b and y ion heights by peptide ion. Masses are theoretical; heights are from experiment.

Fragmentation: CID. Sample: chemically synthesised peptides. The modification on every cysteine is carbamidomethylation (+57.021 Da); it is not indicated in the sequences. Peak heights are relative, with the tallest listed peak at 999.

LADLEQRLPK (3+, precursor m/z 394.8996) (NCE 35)
499.785: 999 <y8²⁺>
535.304: 979 <y9²⁺>
185.128: 160 <b2>
321.208: 90 <y5²⁺>
442.272: 70 <y7²⁺>
385.730: 40 <y6²⁺>
300.155: 20 <b3>
542.282: 10 <b5>

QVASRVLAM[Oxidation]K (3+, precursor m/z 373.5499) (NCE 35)
446.258: 999 <y8²⁺>
410.739: 444 <y7²⁺>
365.185: 333 <y3>
478.269: 333 <y4>
299.171: 222 <b3>
495.792: 222 <y9²⁺>
183.096: 111 <y3²⁺>
367.223: 111 <y6²⁺>

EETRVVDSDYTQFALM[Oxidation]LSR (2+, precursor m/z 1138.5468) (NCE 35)
829.405: 999 <b7>
1447.689: 736 <y12>
1009.504: 526 <y17²⁺>
1031.464: 368 <b9>
1245.630: 315 <y10>
1074.026: 105 <y18²⁺>
714.378: 53 <b6>
1082.566: 53 <y9>

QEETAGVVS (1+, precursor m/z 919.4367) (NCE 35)
814.394: 999 <b8>
715.326: 709 <b7>
559.236: 60 <b5>
387.151: 30 <b3>
616.257: 30 <b6>
662.336: 30 <y7>
791.378: 30 <y8>
488.199: 20 <b4>
533.293: 20 <y6>

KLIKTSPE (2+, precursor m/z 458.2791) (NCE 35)
787.456: 999 <y7>
674.372: 979 <y6>
245.113: 609 <y2>
561.288: 270 <y5>
384.753: 250 <b7²⁺>
671.445: 250 <b6>
355.270: 150 <b3>
242.186: 140 <b2>
332.145: 120 <y3>
337.690: 110 <y6²⁺>
483.365: 100 <b4>
394.232: 70 <y7²⁺>
584.413: 50 <b5>
433.193: 40 <y4>
148.060: 20 <y1>
768.498: 10 <b7>